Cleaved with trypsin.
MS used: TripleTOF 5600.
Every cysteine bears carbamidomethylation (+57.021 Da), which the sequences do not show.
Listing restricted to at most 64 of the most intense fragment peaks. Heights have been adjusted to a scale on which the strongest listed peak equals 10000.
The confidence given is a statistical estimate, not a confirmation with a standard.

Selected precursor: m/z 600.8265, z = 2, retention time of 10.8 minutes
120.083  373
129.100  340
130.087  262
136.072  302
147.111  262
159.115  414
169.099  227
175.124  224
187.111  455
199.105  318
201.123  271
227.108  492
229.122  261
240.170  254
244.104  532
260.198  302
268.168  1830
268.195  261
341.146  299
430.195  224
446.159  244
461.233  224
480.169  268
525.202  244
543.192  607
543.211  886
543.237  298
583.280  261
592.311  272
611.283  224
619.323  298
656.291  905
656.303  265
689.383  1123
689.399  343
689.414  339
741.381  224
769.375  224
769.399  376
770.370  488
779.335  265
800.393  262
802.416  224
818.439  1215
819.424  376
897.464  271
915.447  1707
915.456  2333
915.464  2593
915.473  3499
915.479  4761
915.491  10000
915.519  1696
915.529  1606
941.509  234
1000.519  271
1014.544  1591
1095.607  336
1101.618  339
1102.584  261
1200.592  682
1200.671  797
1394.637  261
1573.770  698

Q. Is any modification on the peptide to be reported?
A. No modifications to list.

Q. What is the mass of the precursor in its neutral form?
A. It comes to 1199.638 Da, via (m/z − 1.00728) × 2.

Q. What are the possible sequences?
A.
1) VSVPENSDIIK 0.99

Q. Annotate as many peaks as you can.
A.
y1: 147.111
y2: 260.198
y6: 689.383
y7: 818.439
y8: 915.479
y9: 1014.544
b2: 187.111
y1-NH3: 130.087
y8-H2O: 897.464
b2-H2O: 169.099
b3-H2O: 268.168
a2: 159.115
p-NH3(2+): 592.311
internal PEN: 341.146
internal NSDI: 430.195
internal PENSDI: 656.291